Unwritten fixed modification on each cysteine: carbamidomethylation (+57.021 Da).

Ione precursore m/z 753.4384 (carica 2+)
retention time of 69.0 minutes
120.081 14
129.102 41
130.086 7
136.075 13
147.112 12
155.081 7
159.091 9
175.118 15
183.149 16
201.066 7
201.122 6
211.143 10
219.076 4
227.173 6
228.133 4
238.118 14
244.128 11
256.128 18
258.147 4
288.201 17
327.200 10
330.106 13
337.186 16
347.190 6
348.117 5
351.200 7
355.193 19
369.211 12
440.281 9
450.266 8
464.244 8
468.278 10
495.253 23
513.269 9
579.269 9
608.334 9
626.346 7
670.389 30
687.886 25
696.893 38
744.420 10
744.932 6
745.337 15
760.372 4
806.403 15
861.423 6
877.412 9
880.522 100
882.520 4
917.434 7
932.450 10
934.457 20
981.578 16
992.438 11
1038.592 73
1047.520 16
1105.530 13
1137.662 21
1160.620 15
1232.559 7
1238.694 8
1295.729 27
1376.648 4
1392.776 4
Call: IPGTVGTPLPGVEIR (secure)
PTMs: none | Molecular formula: C68H116N18O20 | Error: +0.6 ppm | Explained intensity: 55% | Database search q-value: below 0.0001 | Source protein: Uncharacterized protein (100123908, A0A7M7QZR4) | Position in protein: 399-413 | Neutral mass: 1504.862 Da | Order not shown by the fragments: P8-L9, P10-E13
Fragment ions:
mz,ion
175.12,y(1)
288.20,y(2)
670.39,y(6)
880.52,y(8)
981.58,y(9)
1038.59,y(10)
1137.66,y(11)
1238.69,y(12)
1295.73,y(13)
1392.78,y(14)
696.89,y(14)++
211.14,b(2)
369.21,b(4)
468.28,b(5)
626.35,b(7)
687.89,y(14)-H2O++
351.20,b(4)-H2O
450.27,b(5)-H2O
608.33,b(7)-H2O
183.15,a(2)
744.42,precursor-H2O++
744.93,precursor-NH3++
155.08,internal PG
201.12,internal TV
238.12,internal PGT-H2O
256.13,internal PGT

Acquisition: The sample was sourced from Nasonia vitripennis. The proteins underwent trypsin digestion. Instrument = Q Exactive HF.